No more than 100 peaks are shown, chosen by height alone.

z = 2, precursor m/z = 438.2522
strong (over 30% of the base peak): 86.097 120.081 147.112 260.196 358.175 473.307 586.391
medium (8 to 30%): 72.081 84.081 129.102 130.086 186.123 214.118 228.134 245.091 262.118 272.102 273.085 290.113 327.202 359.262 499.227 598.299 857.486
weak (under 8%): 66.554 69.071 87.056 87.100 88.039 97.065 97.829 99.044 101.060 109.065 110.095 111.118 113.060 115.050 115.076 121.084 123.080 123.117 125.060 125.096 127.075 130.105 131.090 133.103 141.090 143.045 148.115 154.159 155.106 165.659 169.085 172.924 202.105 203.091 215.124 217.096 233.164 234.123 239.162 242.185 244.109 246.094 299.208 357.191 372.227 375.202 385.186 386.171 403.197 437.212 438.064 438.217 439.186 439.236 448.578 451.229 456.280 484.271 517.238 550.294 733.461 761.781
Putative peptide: (fo)-NFINVLK, more likely than not
Matched peaks: 72.081 = imm. V; 84.081 = imm. K-17; 86.097 = imm. L/I; 87.056 = imm. N; 87.100 = imm. L/I 13C; 115.050 = a1; 120.081 = imm. F; 121.084 = imm. F 13C; 129.102 = y1-18; 130.086 = y1-17; 130.105 = y1-18 13C; 131.090 = y1-17 13C; 143.045 = b1; 147.112 = y1; 148.115 = y1 13C; 186.123 = internal NV-28; 214.118 = internal NV; 215.124 = internal NV 13C; 228.134 = internal IN; 242.185 = y2-18; 260.196 = y2; 262.118 = a2; 272.102 = b2-18; 273.085 = b2-17; 290.113 = b2; 327.202 = internal INV; 359.262 = y3; 375.202 = a3; 385.186 = b3-18; 386.171 = b3-17; 403.197 = b3; 456.280 = y4-17; 473.307 = y4; 499.227 = b4-18; 517.238 = b4; 586.391 = y5; 598.299 = b5-18; 733.461 = y6

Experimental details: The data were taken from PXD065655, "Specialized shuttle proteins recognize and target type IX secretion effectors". The sample comes from Flavobacterium johnsoniae. Sample details: strain: CJ1827 (streptomycin-resistant derivative of ATCC 17061); material: cell lysate; medium: Casitone Yeast Extract (CYE); extract: anti-GFP co-immunoprecipitation after DSSO cross-linking. Digestion of the proteins employed trypsin. These spectra were measured on Q Exactive Plus. Note that fragments of known charge are reported as if singly charged.